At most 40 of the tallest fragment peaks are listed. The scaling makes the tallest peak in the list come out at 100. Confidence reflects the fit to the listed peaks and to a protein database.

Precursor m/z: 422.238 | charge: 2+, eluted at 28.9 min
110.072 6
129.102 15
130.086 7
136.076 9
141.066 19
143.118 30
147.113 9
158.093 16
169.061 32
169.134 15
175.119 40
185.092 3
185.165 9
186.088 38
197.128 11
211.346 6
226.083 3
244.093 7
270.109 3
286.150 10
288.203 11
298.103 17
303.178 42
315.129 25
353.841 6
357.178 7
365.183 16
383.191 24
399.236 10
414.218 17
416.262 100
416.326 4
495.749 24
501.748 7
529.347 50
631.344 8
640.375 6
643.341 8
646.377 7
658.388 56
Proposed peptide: ANEILGAR
Reliability: 0.90
Alternatives: ANELIQR (confidence 0.05)
More than one sequence is compatible with the scan.
Formula: C35H62N12O12
Calculated mass: 842.4610 Da
Backbone bonds with an ion: 5 of 7
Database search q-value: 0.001
Taxon: Clostridioides difficile
Stretches of unproven order: A1-N2, G6-A7
Identified fragments for the first candidate: 158.093 [a(2)], 169.061 [b(2)-NH3], 175.119 [y(1)], 186.088 [b(2)], 226.083 [int NE-H2O], 244.093 [int NE], 286.150 [y(3)-NH3], 298.103 [b(3)-NH3], 303.178 [y(3)], 315.129 [b(3)], 357.178 [int NEI], 399.236 [y(4)-NH3], 416.262 [y(4)], 529.347 [y(5)], 640.375 [y(6)-H2O], 658.388 [y(6)]

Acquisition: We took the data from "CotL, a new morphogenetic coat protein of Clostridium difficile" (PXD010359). This one is from Clostridioides difficile 630. Sample details: strain: 630; material: spores; extract: total spore proteins, urea 8 M. Proteolysis: trypsin. Fragmentation: HCD; instrument: Q Exactive HF.